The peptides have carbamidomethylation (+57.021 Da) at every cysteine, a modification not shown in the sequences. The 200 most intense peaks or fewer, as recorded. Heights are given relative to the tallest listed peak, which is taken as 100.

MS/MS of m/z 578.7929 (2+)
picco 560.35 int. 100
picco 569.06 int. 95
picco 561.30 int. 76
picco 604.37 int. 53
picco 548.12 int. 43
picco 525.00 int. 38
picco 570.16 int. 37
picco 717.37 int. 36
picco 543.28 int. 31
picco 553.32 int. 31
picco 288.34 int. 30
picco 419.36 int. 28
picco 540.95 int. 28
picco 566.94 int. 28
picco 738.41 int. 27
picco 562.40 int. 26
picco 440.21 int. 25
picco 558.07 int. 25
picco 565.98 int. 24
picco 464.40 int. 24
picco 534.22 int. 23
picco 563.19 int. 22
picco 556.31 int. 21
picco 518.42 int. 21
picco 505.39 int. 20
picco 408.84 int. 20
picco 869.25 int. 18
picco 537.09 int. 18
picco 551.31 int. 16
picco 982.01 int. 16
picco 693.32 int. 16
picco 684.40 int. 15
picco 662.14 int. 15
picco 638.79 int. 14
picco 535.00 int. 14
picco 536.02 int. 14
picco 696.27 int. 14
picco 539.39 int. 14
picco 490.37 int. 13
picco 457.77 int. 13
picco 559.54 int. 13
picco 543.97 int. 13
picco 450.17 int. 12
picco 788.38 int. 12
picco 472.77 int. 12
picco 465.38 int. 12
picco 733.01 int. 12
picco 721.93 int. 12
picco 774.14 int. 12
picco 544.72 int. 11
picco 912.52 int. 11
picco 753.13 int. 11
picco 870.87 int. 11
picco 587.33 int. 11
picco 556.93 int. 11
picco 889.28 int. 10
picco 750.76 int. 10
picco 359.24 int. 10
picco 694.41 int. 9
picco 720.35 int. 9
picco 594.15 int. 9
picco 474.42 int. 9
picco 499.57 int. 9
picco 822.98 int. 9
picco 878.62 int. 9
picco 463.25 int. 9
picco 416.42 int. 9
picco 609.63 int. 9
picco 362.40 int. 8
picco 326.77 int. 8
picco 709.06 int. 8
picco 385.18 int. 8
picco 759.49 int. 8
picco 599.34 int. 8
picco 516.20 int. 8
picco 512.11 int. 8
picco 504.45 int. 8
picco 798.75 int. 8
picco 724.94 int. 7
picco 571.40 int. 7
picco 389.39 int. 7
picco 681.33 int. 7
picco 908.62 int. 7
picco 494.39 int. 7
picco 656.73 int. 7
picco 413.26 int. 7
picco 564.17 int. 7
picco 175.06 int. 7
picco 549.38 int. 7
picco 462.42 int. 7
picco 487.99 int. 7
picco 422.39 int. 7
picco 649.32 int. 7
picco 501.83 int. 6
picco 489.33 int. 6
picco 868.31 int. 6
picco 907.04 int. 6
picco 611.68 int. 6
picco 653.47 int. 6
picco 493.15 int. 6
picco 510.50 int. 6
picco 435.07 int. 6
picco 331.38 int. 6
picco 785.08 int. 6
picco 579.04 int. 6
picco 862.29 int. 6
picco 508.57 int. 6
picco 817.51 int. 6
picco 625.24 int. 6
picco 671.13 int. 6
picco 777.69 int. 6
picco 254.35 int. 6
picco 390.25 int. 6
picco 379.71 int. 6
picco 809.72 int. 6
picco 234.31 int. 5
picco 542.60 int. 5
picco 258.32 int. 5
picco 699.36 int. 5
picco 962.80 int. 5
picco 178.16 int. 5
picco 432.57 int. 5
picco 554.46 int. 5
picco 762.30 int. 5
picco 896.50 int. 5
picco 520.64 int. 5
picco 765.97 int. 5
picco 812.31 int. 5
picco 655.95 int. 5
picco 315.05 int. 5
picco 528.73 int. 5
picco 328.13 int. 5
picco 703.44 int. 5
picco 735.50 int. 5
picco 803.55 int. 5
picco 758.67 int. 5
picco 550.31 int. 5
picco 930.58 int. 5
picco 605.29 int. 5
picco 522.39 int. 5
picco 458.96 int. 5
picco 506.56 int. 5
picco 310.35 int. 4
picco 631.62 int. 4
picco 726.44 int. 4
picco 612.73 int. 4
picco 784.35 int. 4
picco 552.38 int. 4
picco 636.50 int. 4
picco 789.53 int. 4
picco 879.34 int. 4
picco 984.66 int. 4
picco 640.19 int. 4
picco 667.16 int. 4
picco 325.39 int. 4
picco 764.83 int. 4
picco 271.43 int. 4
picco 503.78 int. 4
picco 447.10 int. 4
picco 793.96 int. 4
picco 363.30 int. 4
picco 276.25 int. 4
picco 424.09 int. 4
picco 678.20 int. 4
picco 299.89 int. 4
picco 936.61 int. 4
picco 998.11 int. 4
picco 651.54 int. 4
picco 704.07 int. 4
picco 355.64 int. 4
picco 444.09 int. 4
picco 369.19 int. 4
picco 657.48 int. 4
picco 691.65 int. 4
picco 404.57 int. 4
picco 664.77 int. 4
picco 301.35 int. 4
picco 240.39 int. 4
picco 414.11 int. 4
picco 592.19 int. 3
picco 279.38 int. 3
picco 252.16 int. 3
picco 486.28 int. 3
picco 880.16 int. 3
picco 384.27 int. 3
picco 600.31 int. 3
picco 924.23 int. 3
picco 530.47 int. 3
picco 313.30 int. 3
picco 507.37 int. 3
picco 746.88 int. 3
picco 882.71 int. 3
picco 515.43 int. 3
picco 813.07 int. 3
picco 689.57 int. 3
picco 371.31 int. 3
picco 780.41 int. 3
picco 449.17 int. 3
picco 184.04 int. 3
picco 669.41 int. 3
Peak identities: y2 +IR = 288.34 | y3 +M = 419.36 | y4 +A = 490.37 | y5 +N = 604.37 | y6 +L = 717.37 | y6++ = 359.24 | y7 +A = 788.38 | b4 = 369.19 | b5 +A = 440.21 | b6 +L = 553.32 | b8 +NA = 738.41 | y5-NH3 = 587.33 | b7-H2O = 649.32 | b8-H2O = 720.35 | b6 isotope = 554.46 | y5 isotope = 605.29 | y7 isotope = 789.53
Possible sequences:
1. (-17.03)-QAADALNAMIR 0.99
Modifications: cyclisation to pyroglutamate on the N-terminus
Precursor mass error: +0.5 ppm
Backbone bonds with an ion: 6 of 10
Precursor neutral mass: 1155.571 Da

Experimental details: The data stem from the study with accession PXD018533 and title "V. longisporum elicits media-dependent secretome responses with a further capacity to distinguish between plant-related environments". The sample under study is from Verticillium longisporum. The sample: strain: Vl43; material: culture supernatant (exoproteome); medium: simulated xylem medium; time: 4 days in test medium after 4 days pre-culture. The sample was digested using trypsin. Instrument: LTQ Orbitrap Velos (fragmentation by CID). Expect fragment mass errors of up to 0.5 m/z.